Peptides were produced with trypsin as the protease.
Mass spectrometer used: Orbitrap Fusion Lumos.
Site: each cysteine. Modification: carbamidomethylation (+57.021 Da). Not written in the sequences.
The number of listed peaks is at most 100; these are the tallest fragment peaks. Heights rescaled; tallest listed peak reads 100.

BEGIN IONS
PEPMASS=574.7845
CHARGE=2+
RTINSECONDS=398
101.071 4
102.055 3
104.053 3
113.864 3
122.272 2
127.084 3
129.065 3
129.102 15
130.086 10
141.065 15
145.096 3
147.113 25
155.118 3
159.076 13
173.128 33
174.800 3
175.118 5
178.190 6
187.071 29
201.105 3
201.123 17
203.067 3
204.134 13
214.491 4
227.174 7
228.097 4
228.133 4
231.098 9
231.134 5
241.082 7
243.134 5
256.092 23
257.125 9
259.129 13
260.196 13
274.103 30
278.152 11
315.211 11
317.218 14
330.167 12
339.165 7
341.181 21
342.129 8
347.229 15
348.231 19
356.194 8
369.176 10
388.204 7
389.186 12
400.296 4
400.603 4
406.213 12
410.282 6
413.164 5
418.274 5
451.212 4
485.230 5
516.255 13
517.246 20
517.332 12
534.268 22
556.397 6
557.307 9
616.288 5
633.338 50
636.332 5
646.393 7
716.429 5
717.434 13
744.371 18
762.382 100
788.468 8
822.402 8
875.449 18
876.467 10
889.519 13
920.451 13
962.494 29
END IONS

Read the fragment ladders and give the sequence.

The precursor's neutral mass is 1147.554 Da, given m/z 574.7845 and charge 2+.

From a start of water plus a proton (19.018), the y ions read from the C-terminal end:
y1 147.113: +128.095 = K
y2 278.152: +131.039 = M
y3 406.213: +128.061 = Q
y4 534.268: +128.055 = Q
y5 633.338: +99.070 = V
y6 762.382: +129.044 = E
y8 962.494: +200.112 = a mass that would fit L/I + S, or T + V
Delta (MH+ - last y): 186.07 = a mass that would fit W, or A + D, or E + G

b ladder, read from the N-terminal end, beginning with a proton (1.007):
b? 187.071: +186.064 = a mass that would fit W, or A + D, or E + G
b? 274.103: +87.032 = S

Given the precursor mass, the b ion at 274.103 and the y ion at 762.382 break bonds that are 113.08 apart: L/I

That gives <186.064>SLEVQQMK; these steps do not settle the rest. Each L may be isoleucine.

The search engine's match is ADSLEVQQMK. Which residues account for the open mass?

AD weighs 186.064, for the gap of 186.064.
The whole peptide comes to 1147.554 Da, against 1147.554 measured.

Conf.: 99%
Annotation: 762.382 is y6, 633.338 is y5, 173.128 is int. SL-28, 274.103 is b3, 187.071 is b2, 962.494 is y8, 147.113 is y1, 256.092 is b3-18, 534.268 is y4, 517.246 is y4-17, 744.371 is y6-18, 201.123 is int. SL, 129.102 is y1-18, 516.255 is y4-18, 159.076 is a2, 406.213 is y3, 389.186 is y3-17, 330.167 is int. SLE, 278.152 is y2, 369.176 is b4-18, 130.086 is y1-17, 257.125 is int. QQ, 356.194 is int. VQQ, 243.134 is int. LE, 101.071 is Q immonium, 228.133 is int. VQ, 104.053 is M immonium, 203.067 is int. DS, 102.055 is E immonium